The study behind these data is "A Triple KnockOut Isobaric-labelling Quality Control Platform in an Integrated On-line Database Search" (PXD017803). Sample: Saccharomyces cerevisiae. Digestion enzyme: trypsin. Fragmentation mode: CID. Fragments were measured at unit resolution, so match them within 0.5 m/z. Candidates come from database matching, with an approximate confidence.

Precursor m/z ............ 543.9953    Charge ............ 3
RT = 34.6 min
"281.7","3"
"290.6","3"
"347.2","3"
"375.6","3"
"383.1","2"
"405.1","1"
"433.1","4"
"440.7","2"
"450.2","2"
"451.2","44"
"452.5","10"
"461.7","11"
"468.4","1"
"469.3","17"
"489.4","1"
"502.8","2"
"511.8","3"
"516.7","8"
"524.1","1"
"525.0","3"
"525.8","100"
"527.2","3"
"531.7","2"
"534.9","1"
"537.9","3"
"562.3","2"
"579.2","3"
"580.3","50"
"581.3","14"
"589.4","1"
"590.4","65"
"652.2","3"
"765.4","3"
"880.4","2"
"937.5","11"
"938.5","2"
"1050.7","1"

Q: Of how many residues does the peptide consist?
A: Number of residues: 9.

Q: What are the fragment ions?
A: 451.2 = y1 +K[iTRAQ8plex] | 580.3 = y2 +E | 290.6 = y2²⁺ | 347.2 = y3²⁺ +L | 375.6 = y4²⁺ +G | 652.2 = b3 +[iTRAQ8plex]-SLF | 765.4 = b4 +L | 880.4 = b5 +D | 937.5 = b6 +G | 469.3 = b6²⁺ | 525.8 = b7²⁺ +L | 590.4 = b8²⁺ +E | 516.7 = b7-H2O²⁺ | 537.9 = parent-H2O³⁺ | 581.3 = y2 13C | 938.5 = b6 13C

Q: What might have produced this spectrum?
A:
- [iTRAQ8plex]-SLFLDGLEK[iTRAQ8plex] (high)

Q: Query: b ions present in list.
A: b3, b4, b5, b6, b7 and b8.

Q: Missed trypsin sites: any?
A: None.

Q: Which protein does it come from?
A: Fatty acid synthase subunit alpha (FAS2, P19097), residues 657 to 665.